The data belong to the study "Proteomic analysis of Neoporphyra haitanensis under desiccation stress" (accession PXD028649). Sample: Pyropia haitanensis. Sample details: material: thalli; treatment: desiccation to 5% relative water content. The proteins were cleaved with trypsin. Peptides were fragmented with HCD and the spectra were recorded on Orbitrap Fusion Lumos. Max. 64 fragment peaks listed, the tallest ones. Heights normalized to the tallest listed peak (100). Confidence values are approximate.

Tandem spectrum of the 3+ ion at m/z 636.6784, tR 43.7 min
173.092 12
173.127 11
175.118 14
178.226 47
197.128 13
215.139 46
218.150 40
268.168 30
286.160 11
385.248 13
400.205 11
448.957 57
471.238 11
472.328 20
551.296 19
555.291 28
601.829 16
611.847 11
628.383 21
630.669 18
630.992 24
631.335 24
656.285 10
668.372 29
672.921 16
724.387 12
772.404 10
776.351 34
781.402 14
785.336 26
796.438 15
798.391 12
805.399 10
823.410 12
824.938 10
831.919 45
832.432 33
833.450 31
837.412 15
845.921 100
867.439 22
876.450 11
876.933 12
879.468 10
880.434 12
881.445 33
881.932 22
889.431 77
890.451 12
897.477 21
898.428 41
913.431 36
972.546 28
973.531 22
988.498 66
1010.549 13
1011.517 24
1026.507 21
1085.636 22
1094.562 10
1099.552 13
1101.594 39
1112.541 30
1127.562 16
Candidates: {"EISLENHIENTGVALIR": "90%"}
PTMs: none
Elemental formula: C82H138N24O28
Calculated monoisotopic mass: 1907.0112 Da
Mass error: +1.1 ppm
Bonds covered: 6 of 16
Order not fixed by the main ion series: E1-I2, S3-N6, E9-V13, A14-I16
Interpreted peaks: a2 = 215.14; y15 2+ = 833.45; y9 = 972.55; precursor-NH3 3+ = 630.99; y10 = 1085.64; y4 = 472.33; precursor-H2O 3+ = 630.67; y1 = 175.12; b7 = 823.41; y13-H2O 2+ = 724.39; y11 2+ = 611.85; y15-NH3 2+ = 824.94; b7-H2O = 805.40